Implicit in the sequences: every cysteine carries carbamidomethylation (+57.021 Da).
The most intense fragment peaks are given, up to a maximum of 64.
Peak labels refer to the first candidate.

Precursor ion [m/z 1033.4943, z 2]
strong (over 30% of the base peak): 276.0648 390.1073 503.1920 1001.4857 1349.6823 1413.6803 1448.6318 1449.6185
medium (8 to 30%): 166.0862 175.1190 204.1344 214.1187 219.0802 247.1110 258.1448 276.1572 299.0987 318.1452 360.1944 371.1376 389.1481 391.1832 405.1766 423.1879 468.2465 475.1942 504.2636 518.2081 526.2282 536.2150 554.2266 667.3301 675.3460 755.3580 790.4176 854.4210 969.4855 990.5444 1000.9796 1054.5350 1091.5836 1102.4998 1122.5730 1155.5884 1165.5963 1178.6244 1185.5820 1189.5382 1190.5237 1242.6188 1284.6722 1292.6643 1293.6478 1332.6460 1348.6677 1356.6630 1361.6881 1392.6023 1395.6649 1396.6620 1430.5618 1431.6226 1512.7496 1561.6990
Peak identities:
175.1190 → y1 +R
854.4210 → y6
1054.5350 → y8 +SI
1155.5884 → y9 +T
1242.6188 → y10 +S
1356.6630 → y11 +N
1413.6803 → y12 +G
1512.7496 → y13 +V
219.0802 → b2 +MS
554.2266 → b5 +STF
790.4176 → y6-CH4SO
990.5444 → y8-CH4SO
1091.5836 → y9-CH4SO
1178.6244 → y10-CH4SO
1292.6643 → y11-CH4SO
1349.6823 → y12-CH4SO
1395.6649 → y12-H2O
1396.6620 → y12-NH3
389.1481 → b4-H2O
536.2150 → b5-H2O
1001.4857 → p-CH4SO^2
423.1879 → internal-SSTF
Peptide candidates: {"MSSTFVGNSTSIQEM[Oxidation]FKR": "99%"}
PTMs: oxidation on M15 | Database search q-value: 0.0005 | Source protein: Tubulin beta chain (A1YZ12) | Residues: 348-365 | Order not shown by the fragments: M1-S2, S3-F5, S11-I12, Q13-K17

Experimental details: Cleaved with trypsin. MS instrument: Q Exactive.